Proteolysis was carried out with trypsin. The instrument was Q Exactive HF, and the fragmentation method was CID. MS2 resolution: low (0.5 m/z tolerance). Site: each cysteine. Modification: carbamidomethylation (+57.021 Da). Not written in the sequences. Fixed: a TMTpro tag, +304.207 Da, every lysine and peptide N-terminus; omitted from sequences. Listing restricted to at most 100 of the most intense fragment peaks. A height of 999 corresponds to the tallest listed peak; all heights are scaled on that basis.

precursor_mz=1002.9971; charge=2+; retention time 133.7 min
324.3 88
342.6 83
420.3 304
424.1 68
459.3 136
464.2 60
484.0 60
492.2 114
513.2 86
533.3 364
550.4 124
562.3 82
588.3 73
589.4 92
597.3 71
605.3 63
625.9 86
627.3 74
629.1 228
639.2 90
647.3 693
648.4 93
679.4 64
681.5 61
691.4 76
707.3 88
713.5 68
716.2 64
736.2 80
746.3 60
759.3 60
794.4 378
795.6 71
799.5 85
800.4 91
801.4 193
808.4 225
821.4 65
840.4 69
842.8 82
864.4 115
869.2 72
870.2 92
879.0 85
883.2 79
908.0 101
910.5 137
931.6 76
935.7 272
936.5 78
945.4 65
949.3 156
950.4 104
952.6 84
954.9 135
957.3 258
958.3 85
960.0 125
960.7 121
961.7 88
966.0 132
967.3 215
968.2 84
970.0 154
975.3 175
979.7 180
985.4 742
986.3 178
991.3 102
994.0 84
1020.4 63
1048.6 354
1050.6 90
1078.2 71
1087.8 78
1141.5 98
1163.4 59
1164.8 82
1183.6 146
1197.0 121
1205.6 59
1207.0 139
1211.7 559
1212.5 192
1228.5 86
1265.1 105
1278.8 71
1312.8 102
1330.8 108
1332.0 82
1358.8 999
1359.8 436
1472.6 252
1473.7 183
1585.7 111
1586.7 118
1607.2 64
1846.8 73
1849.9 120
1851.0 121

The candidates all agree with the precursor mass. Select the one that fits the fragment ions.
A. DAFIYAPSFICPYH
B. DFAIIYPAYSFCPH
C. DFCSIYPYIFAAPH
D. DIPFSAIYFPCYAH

D, which is DIPFSAIYFPCYAH.

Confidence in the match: confident
Peak annotations:
- y4, 550.4
- y5, 647.3
- y6, 794.4
- y7, 957.3
- y9, 1141.5
- y10, 1228.5
- y12, 1472.6
- y13, 1585.7
- b1, 420.3
- b2, 533.3
- b5, 864.4
- b7, 1048.6
- b8, 1211.7
- b9, 1358.8
- b13, 1849.9
- y11-18^2, 679.4
- b4-18, 759.3
- a9, 1330.8
- precursor-18^2, 994.0
- y5+i, 648.4
- y7+i, 958.3
- b8+i, 1212.5
- b9+i, 1359.8
- y12+i, 1473.7
- y13+i, 1586.7
- b13+i, 1851.0